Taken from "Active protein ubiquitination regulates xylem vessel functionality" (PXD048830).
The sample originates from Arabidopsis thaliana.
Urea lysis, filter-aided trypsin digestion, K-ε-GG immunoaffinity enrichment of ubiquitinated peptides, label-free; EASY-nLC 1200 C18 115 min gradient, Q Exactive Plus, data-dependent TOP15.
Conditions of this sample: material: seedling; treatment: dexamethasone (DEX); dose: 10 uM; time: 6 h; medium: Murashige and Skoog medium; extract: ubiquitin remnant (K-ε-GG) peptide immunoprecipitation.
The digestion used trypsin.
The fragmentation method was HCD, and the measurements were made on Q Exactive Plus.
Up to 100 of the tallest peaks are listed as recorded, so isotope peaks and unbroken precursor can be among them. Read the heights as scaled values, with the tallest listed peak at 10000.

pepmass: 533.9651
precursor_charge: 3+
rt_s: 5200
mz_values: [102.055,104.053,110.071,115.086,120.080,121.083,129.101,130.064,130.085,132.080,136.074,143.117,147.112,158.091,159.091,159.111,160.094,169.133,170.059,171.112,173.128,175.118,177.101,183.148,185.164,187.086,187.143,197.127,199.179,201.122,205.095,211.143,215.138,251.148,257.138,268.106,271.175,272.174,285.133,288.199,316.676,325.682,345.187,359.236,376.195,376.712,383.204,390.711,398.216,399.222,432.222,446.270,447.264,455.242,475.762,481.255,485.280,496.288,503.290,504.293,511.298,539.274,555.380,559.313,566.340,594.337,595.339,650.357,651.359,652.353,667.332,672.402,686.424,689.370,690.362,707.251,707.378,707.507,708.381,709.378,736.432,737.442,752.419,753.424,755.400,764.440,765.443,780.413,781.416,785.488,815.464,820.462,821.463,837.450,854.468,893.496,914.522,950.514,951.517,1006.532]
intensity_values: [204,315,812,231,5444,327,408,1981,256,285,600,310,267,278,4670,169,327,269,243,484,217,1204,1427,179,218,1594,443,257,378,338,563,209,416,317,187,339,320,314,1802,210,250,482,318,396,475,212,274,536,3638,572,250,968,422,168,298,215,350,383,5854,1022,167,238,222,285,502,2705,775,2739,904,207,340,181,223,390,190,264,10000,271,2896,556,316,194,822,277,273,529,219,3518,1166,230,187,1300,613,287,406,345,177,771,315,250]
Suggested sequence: FHLPVWLGFGSAIR - 0.99
Calculated mass: 1598.8722 Da
Error: +0.8 ppm
Backbone bonds with an ion: 11 of 13
Order not shown by the fragments: F1-H2, P4-V5
Interpreted peaks:
mz,ion
175.118,y1
288.199,y2
359.236,y3
446.270,y4
503.290,y5
650.357,y6
325.682,y6^2
707.378,y7
820.462,y8
1006.532,y9
285.133,b2
398.216,b3
594.337,b5
780.413,b6
390.711,b6^2
893.496,b7
950.514,b8
475.762,b8^2
158.091,y1-17
271.175,y2-17
485.280,y5-18
316.676,y6-18^2
689.370,y7-18
345.187,y7-18^2
257.138,a2
566.340,a5
752.419,a6
143.117,internal LG-28
169.133,internal PV-28
171.112,internal LG
177.101,internal GF-28
183.148,internal LP-28
197.127,internal PV
205.095,internal GF
211.143,internal LP
251.148,internal HL
383.204,internal PVW
496.288,internal LPVW
110.071,Imm-H
120.080,Imm-F
159.091,Imm-W
121.083,Imm-F isotope
160.094,Imm-W isotope
399.222,b3 isotope
504.293,y5 isotope
595.339,b5 isotope
651.359,y6 isotope
708.381,y7 isotope
753.424,a6 isotope
781.416,b6 isotope
821.463,y8 isotope
951.517,b8 isotope